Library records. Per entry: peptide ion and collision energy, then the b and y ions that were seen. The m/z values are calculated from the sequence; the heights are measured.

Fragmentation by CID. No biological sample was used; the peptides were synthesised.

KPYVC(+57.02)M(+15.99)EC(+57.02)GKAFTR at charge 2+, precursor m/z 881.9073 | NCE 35
276.167[15] "y2"
389.218[15] "b3"
423.235[15] "y3"
488.287[23] "b4"
494.272[62] "y4"
622.367[23] "y5"
638.268[15] "y10(2+)"
648.317[23] "b5"
679.389[15] "y6"
687.802[23] "y11(2+)"
744.328[15] "b12(2+)"
769.333[100] "y12(2+)"
794.852[15] "b13(2+)"
795.353[38] "b6"
817.860[100] "y13(2+)"
839.419[77] "y7"
924.395[15] "b7"
968.462[38] "y8"
1084.426[23] "b8"
1115.497[15] "y9"
1269.542[31] "b10"
1275.528[38] "y10"
1374.596[46] "y11"
1537.660[15] "y12"

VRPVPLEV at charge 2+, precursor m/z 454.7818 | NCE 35
247.129[5] "y2"
256.177[9] "b2"
275.179[7] "b5(2+)"
331.721[7] "b6(2+)"
396.242[100] "b7(2+)"
405.248[2] "y7(2+)"
653.387[7] "y6"
662.435[21] "b6"
791.477[26] "b7"

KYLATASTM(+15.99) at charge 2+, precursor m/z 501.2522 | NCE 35
166.053[52] "y1"
267.101[55] "y2"
292.166[9] "b2"
354.133[59] "y3"
405.250[64] "b3"
418.729[11] "b8(2+)"
425.170[84] "y4"
476.287[89] "b4"
526.218[64] "y5"
577.334[100] "b5"
597.255[59] "y6"
648.372[98] "b6"
710.339[14] "y7"
735.404[48] "b7"
836.451[86] "b8"
873.402[2] "y8"

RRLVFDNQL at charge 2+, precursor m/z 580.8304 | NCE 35
263.185[1] "b4(2+)"
336.719[2] "b5(2+)"
374.203[4] "y3"
394.232[100] "b6(2+)"
451.254[4] "b7(2+)"
515.283[4] "b8(2+)"
525.362[8] "b4"
787.457[10] "b6"

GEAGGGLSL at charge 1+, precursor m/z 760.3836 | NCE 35
258.108[3] "b3"
315.130[3] "b4"
372.151[7] "b5"
429.173[11] "b6"
446.261[4] "y5"
503.282[19] "y6"
542.257[81] "b7"
574.320[49] "y7"
629.289[100] "b8"

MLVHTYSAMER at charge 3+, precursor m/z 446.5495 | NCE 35
175.119[5] "y1"
218.105[5] "y3(2+)"
245.132[16] "b2"
253.623[3] "y4(2+)"
297.139[8] "y5(2+)"
304.162[6] "y2"
344.200[2] "b3"
373.189[13] "b6(2+)"
378.671[2] "y6(2+)"
416.705[9] "b7(2+)"
429.195[18] "y7(2+)"
435.202[58] "y3"
481.259[9] "b4"
497.724[24] "y8(2+)"
506.239[34] "y4"
517.744[2] "b9(2+)"
547.258[94] "y9(2+)"
582.307[7] "b5"
593.271[21] "y5"
603.800[100] "y10(2+)"
745.370[5] "b6"
756.334[3] "y6"
832.402[2] "b7"
857.382[2] "y7"

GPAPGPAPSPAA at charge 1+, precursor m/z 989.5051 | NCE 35
323.171[2] "b4"
442.230[7] "y5"
548.283[12] "b7"
610.320[7] "y7"
667.341[4] "y8"
732.367[12] "b9"
764.394[100] "y9"
835.431[15] "y10"
900.457[12] "b11"
932.484[1] "y11"

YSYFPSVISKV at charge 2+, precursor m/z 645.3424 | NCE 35
246.181[4] "y2"
251.103[9] "b2"
333.213[10] "y3"
365.229[3] "y7(2+)"
414.166[14] "b3"
438.763[1] "y8(2+)"
446.297[12] "y4"
520.295[5] "y9(2+)"
545.366[4] "y5"
561.234[21] "b4"
563.811[15] "y10(2+)"
586.803[9] "b10(2+)"
632.398[5] "y6"
658.287[1] "b5"
729.451[100] "y7"
745.319[2] "b6"
844.388[7] "b7"
876.519[37] "y8"
957.472[9] "b8"
1039.582[28] "y9"
1044.504[4] "b9"
1126.614[5] "y10"
1172.599[1] "b10"

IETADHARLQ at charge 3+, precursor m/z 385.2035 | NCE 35
147.076[4] "y1"
243.134[17] "b2"
244.153[2] "y4(2+)"
260.160[2] "y2"
312.682[3] "y5(2+)"
334.156[5] "b6(2+)"
344.182[2] "b3"
370.196[3] "y6(2+)"
405.714[4] "y7(2+)"
415.219[7] "b4"
416.262[1] "y3"
447.725[9] "b8(2+)"
456.238[100] "y8(2+)"
487.299[4] "y4"
504.267[3] "b9(2+)"
520.760[43] "y9(2+)"
530.246[2] "b5"

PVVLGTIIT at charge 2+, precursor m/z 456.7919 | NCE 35
197.128[5] "b2"
233.150[18] "y2"
296.197[14] "b3"
346.234[64] "y3"
409.281[9] "b4"
447.281[48] "y4"
466.302[5] "b5"
504.303[7] "y5"
567.350[100] "b6"
617.387[20] "y6"
680.434[34] "b7"
793.518[66] "b8"

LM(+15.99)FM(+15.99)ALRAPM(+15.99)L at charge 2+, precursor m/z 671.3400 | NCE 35
261.127[10] "b2"
279.137[5] "y2"
376.190[62] "y3"
408.195[5] "b3"
447.227[39] "y4"
448.230[7] "b7(2+)"
467.746[2] "y8(2+)"
483.749[4] "b8(2+)"
532.275[11] "b9(2+)"
541.280[16] "y9(2+)"
555.231[10] "b4"
603.328[59] "y5"
605.793[63] "b10(2+)"
614.798[17] "y10(2+)"
626.268[14] "b5"
716.412[18] "y6"
739.352[31] "b6"
787.449[20] "y7"
895.453[56] "b7"
934.485[11] "y8"
966.490[100] "b8"
1063.543[3] "b9"
1081.553[51] "y9"
1210.578[1] "b10"

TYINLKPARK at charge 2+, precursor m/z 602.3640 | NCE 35
265.118[19] "b2"
303.214[2] "y2"
356.745[1] "y6(2+)"
374.251[2] "y3"
378.202[5] "b3"
413.767[13] "y7(2+)"
470.309[31] "y8(2+)"
471.304[100] "y4"
492.245[8] "b4"
529.311[13] "b9(2+)"
551.840[8] "y9(2+)"
605.329[3] "b5"
712.483[14] "y6"
733.424[2] "b6"
826.526[23] "y7"
830.477[3] "b7"
901.514[2] "b8"
939.610[9] "y8"
1057.615[3] "b9"